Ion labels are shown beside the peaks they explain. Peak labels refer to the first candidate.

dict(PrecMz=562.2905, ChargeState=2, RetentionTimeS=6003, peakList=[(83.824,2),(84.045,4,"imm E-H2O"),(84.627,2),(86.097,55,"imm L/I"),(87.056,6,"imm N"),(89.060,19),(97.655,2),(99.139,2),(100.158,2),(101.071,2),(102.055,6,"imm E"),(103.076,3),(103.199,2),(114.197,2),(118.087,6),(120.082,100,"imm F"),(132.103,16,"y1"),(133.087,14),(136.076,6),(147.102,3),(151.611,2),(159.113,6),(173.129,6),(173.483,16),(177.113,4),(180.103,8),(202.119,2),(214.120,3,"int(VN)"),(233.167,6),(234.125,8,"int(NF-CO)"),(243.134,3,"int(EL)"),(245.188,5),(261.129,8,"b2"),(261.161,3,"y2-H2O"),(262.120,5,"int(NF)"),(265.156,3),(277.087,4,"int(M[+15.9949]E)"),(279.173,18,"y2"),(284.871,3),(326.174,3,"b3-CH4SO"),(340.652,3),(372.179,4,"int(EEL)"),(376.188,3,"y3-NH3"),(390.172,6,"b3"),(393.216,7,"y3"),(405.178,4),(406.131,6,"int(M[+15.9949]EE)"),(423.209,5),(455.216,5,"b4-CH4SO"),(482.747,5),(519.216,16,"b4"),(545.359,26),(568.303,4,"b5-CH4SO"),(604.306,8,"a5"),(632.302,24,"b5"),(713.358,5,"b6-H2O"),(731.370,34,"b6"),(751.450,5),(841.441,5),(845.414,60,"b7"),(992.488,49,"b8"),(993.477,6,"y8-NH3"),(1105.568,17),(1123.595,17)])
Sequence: LM[+15.9949]EELVNFI
Probability correct: 99%
Mods: oxidation on M2 | Error: +3.0 ppm | Explained intensity: 69% | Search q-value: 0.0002 | Source protein: Integrator complex subunit 9 (INTS9, Q9NV88) | Measured neutral mass: 1122.566 Da

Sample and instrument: The material is from Homo sapiens. Sample details: run type: fraction series; strain: SK-N-MC expressing HLA-A*02:01; material: cells; health: Ewing sarcoma; treatment: untreated; extract: HLA class I peptides (bb7.2 immunoprecipitation); fraction: 4. Keep in mind that nobody digested this sample with a protease before measuring it. Spectra were acquired on Orbitrap Fusion.